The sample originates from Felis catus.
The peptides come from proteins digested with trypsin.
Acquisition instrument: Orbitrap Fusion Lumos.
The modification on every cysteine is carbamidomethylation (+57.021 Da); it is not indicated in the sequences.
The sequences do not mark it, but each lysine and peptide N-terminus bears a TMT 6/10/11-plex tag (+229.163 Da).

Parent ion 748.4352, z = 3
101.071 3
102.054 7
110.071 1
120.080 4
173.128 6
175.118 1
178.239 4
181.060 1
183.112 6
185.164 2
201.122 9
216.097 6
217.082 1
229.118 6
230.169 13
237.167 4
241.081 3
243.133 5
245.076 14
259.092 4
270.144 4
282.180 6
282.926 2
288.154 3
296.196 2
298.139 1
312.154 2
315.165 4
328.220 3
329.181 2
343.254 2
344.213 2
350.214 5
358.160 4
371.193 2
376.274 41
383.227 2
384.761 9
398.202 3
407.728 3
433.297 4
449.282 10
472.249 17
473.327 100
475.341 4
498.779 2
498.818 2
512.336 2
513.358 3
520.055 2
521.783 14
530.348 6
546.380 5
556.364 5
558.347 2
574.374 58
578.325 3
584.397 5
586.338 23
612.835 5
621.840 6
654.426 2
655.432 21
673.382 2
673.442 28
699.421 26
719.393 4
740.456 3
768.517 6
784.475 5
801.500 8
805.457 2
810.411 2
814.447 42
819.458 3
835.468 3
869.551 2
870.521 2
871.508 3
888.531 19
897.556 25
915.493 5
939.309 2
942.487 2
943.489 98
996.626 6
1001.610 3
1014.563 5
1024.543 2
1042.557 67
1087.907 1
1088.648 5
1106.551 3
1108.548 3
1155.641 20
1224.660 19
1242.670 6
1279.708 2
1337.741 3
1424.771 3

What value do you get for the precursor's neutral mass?
By the relation M = (m/z − 1.00728) × 3, M is 2242.284 Da.

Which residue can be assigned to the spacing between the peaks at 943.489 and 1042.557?
Delta = 99.068; match: valine (V) (residue mass 99.068).

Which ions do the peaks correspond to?
101.071 -> imm. Q, 102.054 -> imm. E, 173.128 -> internal IS-28, 183.112 -> internal IS-18, 201.122 -> internal IS, 216.097 -> internal SQ, 217.082 -> internal DE-28, 229.118 -> internal LD, 230.169 -> whole tag, 237.167 -> y2^2+, 243.133 -> internal EI, 245.076 -> internal DE, 270.144 -> internal SLS-18, 288.154 -> internal SLS, 315.165 -> internal SQV, 328.220 -> y4-18^2+, 329.181 -> internal LSQ, 344.213 -> b1, 358.160 -> internal LDE, 376.274 -> y1, 473.327 -> y2, 556.364 -> y3-18, 558.347 -> a3, 574.374 -> y3, 586.338 -> b3, 655.432 -> y4-18, 673.442 -> y4, 699.421 -> b4, 784.475 -> y5-17, 801.500 -> y5, 814.447 -> b5, 870.521 -> y6-18, 871.508 -> y6-17, 888.531 -> y6, 915.493 -> a6, 943.489 -> b6, 1001.610 -> y7, 1014.563 -> a7, 1024.543 -> b7-18, 1042.557 -> b7, 1088.648 -> y8, 1155.641 -> b8, 1224.660 -> b9-18, 1242.670 -> b9, 1337.741 -> b10-18, 1424.771 -> b11-18

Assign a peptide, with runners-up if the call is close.
* NEILDEVISLSQVTPK, 99%

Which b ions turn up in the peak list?
b1, b3, b4, b5, b6, b7, b8 and b9.

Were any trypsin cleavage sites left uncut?
No site was missed.

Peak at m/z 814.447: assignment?
The ion observed at m/z 814.447 is b5. It represents the first 5 residues (NEILD), charge 1+.